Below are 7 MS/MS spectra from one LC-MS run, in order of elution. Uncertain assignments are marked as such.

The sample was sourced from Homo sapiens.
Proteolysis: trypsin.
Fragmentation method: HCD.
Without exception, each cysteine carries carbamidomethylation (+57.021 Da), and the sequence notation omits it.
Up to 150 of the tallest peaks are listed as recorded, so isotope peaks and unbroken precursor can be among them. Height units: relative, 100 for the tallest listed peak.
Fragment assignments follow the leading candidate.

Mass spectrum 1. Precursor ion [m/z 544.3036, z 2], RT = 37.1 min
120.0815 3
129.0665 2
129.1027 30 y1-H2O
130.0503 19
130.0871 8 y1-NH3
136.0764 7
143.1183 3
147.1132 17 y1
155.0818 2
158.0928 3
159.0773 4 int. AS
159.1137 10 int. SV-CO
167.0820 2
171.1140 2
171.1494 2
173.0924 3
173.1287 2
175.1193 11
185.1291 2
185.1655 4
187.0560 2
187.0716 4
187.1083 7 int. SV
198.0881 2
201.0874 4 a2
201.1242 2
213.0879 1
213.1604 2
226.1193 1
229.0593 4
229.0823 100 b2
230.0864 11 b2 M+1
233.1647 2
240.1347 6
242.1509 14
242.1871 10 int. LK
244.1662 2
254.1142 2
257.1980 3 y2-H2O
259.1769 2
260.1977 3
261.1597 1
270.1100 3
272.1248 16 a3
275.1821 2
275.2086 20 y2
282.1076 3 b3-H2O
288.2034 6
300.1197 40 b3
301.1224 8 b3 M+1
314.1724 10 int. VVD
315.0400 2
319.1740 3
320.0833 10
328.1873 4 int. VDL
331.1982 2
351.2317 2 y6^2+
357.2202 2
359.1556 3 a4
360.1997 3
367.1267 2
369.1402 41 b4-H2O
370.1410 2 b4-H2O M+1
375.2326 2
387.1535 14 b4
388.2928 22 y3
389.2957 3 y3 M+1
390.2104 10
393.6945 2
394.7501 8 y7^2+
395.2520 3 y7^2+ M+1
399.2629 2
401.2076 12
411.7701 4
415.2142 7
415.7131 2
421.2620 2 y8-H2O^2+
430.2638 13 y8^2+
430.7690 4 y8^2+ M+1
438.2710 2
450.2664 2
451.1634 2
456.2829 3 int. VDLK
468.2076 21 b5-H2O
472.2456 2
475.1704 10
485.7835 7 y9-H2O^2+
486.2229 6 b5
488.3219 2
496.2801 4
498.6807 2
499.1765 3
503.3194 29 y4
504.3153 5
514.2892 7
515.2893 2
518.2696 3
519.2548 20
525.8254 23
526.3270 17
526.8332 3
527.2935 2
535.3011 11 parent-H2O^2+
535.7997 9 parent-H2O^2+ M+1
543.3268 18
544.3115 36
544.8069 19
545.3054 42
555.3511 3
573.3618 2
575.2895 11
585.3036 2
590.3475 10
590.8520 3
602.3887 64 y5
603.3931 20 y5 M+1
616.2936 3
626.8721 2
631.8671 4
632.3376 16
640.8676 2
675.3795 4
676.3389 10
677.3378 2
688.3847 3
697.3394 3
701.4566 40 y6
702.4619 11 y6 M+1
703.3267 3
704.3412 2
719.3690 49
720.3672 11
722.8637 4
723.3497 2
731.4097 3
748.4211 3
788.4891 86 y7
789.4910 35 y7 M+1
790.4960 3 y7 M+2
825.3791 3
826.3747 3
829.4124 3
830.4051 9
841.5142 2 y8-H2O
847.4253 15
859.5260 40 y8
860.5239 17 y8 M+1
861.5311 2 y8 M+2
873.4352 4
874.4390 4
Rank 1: (+42.01)-GEASVVDLKK
Match confidence: secure
Other contenders: none found
Error: +0.5 ppm
Bonds covered: 8 of 9
Protein's organism: Homo sapiens
Order not fixed by the main ion series: G1-E2

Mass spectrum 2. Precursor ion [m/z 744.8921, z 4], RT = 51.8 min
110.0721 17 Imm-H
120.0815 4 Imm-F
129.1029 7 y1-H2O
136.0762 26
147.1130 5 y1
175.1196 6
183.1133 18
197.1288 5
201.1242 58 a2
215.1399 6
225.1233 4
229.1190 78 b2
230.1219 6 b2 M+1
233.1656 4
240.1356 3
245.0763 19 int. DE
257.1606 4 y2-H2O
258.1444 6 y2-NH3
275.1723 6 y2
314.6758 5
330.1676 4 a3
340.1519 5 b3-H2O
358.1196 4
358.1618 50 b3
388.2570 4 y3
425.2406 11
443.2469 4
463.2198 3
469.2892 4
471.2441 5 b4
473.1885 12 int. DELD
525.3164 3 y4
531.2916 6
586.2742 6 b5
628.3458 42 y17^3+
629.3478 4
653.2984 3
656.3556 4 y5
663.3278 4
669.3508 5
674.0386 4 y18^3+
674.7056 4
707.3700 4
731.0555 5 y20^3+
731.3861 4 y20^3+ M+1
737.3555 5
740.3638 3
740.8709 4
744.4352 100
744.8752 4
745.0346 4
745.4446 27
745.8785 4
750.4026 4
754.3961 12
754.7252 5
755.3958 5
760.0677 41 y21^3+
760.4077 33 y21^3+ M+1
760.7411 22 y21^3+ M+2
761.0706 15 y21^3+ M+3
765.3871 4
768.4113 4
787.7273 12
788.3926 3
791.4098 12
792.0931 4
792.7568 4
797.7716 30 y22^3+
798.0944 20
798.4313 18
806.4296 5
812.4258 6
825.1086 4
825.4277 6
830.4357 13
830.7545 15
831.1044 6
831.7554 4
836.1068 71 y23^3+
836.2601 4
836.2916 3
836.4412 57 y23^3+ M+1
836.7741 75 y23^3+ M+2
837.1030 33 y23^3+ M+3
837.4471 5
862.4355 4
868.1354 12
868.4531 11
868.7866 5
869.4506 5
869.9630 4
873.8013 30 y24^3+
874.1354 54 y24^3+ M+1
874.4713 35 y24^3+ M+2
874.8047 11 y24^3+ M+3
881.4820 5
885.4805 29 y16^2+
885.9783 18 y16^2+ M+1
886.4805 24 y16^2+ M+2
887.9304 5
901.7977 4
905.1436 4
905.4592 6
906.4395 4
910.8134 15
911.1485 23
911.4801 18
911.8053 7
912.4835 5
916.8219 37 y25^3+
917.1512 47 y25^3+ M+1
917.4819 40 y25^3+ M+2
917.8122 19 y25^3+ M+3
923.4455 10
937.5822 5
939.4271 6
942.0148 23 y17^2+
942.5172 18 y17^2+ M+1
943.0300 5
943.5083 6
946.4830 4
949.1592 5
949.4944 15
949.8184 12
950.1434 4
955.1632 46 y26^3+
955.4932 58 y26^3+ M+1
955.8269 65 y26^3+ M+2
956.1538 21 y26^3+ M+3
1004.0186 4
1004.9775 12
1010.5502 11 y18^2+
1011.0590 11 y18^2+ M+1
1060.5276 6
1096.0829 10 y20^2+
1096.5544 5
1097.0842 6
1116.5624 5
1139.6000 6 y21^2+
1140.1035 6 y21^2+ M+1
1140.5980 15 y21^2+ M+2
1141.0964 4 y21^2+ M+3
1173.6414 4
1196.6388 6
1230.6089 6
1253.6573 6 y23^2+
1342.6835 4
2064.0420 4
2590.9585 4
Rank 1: LDELDLSGNHLSAIRPGSFQGLMHLQK
Match confidence: secure
Other contenders: none found
Error: +3.5 ppm
Bonds covered: 15 of 26
Protein's organism: Homo sapiens
Order not fixed by the main ion series: G8-N9, S12-L22

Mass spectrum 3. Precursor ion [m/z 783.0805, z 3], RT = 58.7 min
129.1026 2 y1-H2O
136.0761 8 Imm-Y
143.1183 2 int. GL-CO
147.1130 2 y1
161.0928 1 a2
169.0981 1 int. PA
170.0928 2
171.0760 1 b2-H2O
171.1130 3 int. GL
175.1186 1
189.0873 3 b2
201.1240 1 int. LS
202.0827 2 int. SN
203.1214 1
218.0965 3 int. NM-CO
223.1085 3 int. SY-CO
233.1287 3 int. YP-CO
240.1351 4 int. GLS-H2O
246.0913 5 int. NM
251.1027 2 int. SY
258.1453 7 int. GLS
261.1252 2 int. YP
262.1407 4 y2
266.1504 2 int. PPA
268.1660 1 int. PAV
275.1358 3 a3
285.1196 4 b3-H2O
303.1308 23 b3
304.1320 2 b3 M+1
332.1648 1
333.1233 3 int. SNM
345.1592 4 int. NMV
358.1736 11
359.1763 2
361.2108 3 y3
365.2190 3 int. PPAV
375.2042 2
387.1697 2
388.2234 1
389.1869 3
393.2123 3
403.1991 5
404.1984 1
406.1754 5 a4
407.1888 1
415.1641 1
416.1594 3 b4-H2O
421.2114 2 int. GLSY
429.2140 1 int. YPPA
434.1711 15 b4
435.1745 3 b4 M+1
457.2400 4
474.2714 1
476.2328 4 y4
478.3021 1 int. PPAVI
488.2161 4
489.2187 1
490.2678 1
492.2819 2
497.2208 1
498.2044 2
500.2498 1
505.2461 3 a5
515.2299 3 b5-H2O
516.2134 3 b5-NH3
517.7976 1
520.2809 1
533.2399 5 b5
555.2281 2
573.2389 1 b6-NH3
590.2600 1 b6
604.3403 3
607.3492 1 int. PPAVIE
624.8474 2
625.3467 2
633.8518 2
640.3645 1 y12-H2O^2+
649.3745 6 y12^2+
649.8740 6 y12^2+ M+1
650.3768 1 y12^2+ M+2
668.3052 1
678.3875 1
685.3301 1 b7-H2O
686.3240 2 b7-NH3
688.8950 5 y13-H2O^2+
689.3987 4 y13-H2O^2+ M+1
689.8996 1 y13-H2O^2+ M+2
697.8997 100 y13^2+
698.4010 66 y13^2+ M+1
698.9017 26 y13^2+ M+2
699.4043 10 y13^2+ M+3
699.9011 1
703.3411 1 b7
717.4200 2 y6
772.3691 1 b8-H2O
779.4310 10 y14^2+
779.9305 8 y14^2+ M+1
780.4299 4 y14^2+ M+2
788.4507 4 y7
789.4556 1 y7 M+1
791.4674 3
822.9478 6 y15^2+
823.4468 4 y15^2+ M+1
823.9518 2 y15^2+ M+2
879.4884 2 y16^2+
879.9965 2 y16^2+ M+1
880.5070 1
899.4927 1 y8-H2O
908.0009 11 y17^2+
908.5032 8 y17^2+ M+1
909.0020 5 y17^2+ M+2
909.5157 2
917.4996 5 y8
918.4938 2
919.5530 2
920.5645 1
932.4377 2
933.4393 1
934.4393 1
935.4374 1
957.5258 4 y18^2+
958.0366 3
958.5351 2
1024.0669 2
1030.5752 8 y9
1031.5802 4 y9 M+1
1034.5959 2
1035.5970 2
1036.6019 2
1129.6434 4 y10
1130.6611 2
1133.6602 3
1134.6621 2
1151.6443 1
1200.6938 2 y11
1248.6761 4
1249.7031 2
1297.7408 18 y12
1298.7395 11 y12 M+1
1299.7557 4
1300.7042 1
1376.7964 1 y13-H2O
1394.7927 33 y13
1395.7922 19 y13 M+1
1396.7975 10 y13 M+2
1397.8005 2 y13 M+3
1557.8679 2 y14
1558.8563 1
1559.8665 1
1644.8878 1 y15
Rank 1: TSNMVGLSYPPAVIEALKDVDK
Match confidence: secure
Other contenders: none found
Error: +2.4 ppm
Bonds covered: 19 of 21
Protein's organism: Homo sapiens
Order not fixed by the main ion series: T1-S2, L17-K18

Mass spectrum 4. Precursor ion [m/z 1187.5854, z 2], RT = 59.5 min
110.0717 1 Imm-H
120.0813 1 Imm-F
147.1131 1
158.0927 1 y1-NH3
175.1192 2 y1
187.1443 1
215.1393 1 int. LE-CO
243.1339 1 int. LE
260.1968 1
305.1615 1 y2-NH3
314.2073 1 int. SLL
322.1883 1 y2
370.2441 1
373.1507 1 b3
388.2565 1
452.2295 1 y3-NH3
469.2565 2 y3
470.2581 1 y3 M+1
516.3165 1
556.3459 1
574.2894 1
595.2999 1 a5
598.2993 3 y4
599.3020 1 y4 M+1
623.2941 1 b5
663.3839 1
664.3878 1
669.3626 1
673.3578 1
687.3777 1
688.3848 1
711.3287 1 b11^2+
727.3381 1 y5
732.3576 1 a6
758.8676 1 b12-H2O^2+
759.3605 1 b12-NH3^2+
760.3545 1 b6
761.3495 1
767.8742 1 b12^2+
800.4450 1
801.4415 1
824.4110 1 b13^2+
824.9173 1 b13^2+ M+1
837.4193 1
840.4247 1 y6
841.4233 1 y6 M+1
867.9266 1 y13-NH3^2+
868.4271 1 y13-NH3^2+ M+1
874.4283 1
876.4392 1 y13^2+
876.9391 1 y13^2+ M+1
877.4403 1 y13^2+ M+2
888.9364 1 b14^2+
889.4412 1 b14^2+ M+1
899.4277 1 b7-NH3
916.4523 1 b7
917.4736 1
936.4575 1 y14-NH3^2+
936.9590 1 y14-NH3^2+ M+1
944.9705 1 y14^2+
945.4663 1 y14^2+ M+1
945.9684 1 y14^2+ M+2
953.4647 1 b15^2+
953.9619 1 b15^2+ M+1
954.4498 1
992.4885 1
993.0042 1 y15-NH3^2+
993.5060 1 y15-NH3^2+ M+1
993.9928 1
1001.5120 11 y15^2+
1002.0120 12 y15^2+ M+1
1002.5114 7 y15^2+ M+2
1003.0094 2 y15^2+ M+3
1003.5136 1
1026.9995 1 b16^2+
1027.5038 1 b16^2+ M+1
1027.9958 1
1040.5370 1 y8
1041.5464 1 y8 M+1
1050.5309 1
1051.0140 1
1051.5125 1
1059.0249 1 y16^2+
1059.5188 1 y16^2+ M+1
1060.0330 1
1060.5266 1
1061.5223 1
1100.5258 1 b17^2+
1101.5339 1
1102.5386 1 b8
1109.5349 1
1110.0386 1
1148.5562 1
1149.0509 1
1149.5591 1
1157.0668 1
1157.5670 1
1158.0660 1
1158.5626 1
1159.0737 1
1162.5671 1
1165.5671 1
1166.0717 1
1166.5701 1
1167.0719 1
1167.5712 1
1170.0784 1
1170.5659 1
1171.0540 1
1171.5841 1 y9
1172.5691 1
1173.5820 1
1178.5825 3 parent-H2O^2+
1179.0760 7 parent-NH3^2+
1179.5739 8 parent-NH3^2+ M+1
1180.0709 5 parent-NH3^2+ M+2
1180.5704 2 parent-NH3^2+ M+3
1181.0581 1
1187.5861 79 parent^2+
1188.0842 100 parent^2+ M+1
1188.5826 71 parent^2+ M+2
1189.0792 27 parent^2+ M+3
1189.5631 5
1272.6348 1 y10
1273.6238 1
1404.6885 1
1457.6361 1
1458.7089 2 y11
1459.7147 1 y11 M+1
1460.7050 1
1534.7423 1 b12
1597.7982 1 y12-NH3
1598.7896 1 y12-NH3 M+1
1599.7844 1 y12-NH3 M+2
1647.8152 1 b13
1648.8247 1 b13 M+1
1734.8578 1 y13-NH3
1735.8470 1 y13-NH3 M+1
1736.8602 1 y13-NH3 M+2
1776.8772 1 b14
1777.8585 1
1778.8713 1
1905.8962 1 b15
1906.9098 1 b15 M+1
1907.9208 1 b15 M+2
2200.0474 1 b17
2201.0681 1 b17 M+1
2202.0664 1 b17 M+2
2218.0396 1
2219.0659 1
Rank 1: AWDLHHRWTMSLLEEFFR
Match confidence: secure
Other contenders: none found
Error: +3.6 ppm
Bonds covered: 16 of 17
Protein's organism: Homo sapiens
Order not fixed by the main ion series: A1-W2

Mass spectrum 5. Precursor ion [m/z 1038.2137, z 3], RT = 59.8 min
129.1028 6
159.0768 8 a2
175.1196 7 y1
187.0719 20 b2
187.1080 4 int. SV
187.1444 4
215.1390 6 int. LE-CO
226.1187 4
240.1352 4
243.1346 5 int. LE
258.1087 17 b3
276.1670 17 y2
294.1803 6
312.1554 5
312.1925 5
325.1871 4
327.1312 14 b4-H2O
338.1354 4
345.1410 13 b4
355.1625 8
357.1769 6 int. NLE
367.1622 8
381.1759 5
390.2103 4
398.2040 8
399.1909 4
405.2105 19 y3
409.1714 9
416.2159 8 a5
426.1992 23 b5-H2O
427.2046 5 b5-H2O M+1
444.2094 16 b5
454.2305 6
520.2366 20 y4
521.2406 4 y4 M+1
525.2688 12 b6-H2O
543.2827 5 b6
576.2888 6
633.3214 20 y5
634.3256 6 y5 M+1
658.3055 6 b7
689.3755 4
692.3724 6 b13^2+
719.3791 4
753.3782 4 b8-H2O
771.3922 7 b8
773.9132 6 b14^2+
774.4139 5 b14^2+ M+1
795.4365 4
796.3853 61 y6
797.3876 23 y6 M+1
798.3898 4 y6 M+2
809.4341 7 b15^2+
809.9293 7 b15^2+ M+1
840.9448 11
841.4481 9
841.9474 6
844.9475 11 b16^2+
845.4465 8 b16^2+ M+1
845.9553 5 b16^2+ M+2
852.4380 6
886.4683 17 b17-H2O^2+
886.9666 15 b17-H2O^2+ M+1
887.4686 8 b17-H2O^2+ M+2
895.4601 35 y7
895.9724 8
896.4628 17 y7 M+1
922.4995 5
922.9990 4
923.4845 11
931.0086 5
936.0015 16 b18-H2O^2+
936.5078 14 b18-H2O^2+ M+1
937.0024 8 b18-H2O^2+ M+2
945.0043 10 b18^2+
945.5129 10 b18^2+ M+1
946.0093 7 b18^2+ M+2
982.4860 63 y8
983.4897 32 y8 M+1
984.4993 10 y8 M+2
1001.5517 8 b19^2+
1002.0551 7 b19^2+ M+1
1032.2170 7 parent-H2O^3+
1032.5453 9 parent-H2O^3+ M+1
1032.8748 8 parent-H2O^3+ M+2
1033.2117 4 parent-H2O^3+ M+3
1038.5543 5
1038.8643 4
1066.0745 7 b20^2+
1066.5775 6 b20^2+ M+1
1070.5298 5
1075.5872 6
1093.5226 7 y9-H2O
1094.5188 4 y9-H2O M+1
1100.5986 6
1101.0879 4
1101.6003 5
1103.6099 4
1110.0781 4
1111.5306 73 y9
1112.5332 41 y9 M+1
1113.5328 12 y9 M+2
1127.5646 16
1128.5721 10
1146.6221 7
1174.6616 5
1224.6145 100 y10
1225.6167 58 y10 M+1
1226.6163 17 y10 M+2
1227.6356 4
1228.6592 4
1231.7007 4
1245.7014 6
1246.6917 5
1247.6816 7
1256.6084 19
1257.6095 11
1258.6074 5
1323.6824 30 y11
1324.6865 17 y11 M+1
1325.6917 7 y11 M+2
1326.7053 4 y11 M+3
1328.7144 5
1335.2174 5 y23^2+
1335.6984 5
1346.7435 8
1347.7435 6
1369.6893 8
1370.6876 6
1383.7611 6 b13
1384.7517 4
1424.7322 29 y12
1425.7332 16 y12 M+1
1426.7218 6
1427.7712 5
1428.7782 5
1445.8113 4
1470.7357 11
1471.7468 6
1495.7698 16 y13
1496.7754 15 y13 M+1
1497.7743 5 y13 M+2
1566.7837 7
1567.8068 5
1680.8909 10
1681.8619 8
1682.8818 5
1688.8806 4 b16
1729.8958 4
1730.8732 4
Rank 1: GEASVVDLKKNLEYAATVLESVYIDETR
Match confidence: secure
Other contenders: none found
Error: +7.0 ppm
Bonds covered: 22 of 27
Protein's organism: Homo sapiens
Order not fixed by the main ion series: G1-E2, K9-E13

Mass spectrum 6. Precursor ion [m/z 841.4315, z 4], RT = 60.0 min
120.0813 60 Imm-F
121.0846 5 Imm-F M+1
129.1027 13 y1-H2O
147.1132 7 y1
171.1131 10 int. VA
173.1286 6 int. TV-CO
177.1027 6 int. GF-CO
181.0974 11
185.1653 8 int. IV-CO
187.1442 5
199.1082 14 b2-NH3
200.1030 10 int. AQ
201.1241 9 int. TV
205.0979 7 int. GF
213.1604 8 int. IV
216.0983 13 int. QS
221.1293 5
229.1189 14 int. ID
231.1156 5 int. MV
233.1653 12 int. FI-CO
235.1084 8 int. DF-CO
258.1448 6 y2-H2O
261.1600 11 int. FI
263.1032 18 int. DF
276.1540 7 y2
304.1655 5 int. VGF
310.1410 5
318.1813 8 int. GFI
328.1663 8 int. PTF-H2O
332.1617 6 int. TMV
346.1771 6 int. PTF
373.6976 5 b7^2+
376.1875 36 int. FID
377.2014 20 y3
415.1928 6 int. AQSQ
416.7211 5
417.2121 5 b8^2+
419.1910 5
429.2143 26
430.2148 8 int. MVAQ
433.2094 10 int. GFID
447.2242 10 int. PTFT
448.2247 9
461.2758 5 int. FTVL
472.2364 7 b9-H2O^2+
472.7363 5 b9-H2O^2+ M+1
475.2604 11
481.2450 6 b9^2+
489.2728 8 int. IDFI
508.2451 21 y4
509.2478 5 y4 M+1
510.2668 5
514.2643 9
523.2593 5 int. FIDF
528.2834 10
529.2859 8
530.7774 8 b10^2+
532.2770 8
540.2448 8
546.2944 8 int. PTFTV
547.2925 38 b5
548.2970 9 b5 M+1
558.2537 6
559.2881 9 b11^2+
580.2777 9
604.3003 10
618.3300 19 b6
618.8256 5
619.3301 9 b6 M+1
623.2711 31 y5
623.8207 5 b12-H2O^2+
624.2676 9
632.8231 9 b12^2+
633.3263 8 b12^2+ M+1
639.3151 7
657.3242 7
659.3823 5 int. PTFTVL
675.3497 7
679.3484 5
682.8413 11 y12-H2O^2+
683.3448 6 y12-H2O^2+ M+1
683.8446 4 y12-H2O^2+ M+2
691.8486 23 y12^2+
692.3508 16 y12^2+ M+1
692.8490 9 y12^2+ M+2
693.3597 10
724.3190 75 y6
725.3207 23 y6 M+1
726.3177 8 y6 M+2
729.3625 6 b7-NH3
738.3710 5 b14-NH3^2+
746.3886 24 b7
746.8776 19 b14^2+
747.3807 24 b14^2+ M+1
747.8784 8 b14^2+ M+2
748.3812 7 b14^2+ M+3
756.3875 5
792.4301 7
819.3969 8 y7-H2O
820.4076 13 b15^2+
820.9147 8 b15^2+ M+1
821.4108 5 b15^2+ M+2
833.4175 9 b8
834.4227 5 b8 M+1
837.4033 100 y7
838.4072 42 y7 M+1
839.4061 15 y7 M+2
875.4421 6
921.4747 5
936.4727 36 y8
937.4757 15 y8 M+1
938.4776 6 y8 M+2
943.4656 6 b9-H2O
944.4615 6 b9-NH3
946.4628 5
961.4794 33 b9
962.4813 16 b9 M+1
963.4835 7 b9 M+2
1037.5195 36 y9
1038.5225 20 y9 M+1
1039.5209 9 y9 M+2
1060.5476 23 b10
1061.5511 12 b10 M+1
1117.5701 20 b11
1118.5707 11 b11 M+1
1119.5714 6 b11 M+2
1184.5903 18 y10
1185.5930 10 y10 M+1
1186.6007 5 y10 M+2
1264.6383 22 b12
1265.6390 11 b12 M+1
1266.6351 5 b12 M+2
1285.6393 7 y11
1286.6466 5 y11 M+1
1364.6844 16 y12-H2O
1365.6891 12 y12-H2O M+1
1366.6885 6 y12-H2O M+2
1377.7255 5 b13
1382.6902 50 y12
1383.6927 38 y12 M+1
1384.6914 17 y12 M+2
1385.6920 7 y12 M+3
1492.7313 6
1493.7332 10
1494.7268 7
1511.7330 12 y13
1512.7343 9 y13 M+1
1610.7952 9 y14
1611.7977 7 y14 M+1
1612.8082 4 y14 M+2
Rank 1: KSTMVAQSQVGFIDFIVEPTFTVLTDMTEK
Match confidence: secure
Other contenders: none found
Error: +4.3 ppm
Bonds covered: 25 of 29
Protein's organism: Homo sapiens
Order not fixed by the main ion series: K1-V5

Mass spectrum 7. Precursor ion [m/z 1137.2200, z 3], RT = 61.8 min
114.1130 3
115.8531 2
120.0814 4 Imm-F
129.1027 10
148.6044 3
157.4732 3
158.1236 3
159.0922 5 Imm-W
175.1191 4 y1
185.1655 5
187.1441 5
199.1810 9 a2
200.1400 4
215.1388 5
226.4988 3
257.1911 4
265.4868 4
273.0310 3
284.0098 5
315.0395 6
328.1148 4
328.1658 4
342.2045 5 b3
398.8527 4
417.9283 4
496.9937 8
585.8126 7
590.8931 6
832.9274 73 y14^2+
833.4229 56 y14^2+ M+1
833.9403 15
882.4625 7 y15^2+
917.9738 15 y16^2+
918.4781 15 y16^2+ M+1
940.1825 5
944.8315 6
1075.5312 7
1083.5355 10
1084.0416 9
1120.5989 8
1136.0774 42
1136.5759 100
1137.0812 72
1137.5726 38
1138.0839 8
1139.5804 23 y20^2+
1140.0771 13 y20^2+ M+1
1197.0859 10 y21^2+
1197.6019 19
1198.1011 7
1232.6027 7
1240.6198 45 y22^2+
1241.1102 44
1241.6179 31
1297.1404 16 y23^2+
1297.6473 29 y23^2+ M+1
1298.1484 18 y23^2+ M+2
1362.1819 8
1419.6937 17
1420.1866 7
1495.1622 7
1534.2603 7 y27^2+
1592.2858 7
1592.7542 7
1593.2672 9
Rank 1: LLDTEDELSDIQSDAVPSEVRDWLASTFTR as its M+1 isotope
Match confidence: uncertain
Other contenders: LLDTEDELSDIQ(+0.98)SDAVPSEVRDWLASTFTR (outside chance)
Protein's organism: Homo sapiens